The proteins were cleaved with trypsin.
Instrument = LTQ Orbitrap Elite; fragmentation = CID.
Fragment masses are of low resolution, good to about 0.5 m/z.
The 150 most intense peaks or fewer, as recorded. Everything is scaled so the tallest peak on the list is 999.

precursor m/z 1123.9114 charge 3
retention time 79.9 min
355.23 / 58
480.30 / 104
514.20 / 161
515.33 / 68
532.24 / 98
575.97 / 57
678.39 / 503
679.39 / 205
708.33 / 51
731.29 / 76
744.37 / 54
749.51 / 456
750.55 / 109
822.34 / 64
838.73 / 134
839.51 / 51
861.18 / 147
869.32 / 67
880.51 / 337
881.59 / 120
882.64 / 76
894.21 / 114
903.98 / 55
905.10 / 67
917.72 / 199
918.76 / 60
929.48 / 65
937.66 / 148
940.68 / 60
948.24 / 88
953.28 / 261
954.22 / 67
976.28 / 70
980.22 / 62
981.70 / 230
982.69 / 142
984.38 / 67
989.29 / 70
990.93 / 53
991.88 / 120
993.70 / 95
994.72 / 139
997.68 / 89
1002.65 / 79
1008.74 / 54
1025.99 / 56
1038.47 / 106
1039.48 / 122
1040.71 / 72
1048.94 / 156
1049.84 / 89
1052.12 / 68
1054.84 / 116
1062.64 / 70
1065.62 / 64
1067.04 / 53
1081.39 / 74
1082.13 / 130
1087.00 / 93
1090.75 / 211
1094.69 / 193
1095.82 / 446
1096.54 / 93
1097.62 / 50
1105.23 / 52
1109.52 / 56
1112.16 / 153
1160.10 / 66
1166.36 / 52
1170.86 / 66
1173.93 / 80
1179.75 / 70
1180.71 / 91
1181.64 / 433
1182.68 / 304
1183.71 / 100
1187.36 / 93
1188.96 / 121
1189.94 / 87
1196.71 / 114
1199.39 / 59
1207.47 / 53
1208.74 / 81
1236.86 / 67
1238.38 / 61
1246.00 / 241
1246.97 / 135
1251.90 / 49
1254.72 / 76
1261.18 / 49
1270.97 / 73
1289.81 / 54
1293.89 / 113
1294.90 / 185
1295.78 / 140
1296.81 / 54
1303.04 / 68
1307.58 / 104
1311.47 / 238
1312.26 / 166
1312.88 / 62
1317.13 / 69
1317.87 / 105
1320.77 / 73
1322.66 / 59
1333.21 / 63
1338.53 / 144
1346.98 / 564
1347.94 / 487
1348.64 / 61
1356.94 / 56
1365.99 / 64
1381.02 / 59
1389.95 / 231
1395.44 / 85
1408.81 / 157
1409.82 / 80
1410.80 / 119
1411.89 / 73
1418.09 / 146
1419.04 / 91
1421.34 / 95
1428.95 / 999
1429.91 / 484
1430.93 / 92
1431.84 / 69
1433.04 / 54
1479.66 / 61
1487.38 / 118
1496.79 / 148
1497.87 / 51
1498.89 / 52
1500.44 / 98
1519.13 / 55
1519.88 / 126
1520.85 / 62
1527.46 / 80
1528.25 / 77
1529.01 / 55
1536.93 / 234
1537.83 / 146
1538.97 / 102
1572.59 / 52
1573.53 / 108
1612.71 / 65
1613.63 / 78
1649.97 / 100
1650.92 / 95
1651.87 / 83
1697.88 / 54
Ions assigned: 480.30 (y3 +YK[+42.0106]K), 678.39 (y5 +PT), 749.51 (y6 +A), 880.51 (y7 +M), 993.70 (y8 +L), 1094.69 (y9 +T), 1181.64 (y10 +S), 1294.90 (y11 +L), 1408.81 (y12 +N), 1536.93 (y13 +Q), 1649.97 (y14 +L), 894.21 (y15(2+) +H), 937.66 (y16(2+) +S), 1187.36 (y20(2+)), 1251.90 (y21(2+) +E), 1428.95 (y24(2+) +PKE), 514.20 (b5), 997.68 (b9), 1254.72 (b11 +EK), 1496.79 (b13 +LE), 861.18 (b15(2+) +SH), 917.72 (b16(2+) +L), 981.70 (b17(2+) +Q), 1038.47 (b18(2+) +N), 1246.00 (b22(2+)), 1311.47 (b23(2+) +M), 1346.98 (b24(2+) +A), 1395.44 (b25(2+) +P), 1527.46 (b27(2+) +TY), 1519.88 (y13-NH3), 1109.52 (b10-NH3), 515.33 (b5 isotope), 679.39 (y5 isotope), 750.55 (y6 isotope), 881.59 (y7 isotope), 1182.68 (y10 isotope), 1295.78 (y11 isotope), 1409.82 (y12 isotope), 1497.87 (b13 isotope), 1520.85 (y13-NH3 isotope), 1537.83 (y13 isotope), 1650.92 (y14 isotope)
Likeliest peptide: LLGDDPKEEEKLESHLQNLSTLMAPTYK[+42.0106]K
Match probability: 99%
Modified residues: acetylation on K28; Formula: C148H241N37O50S; Monoisotopic mass: 3368.7174 Da; Precursor mass error: -1.5 ppm; Bond coverage: 19 of 28; Protein: Methylcytosine dioxygenase TET2 (TET2, Q6N021); Location: 1311-1339; Neutral mass: 3368.712 Da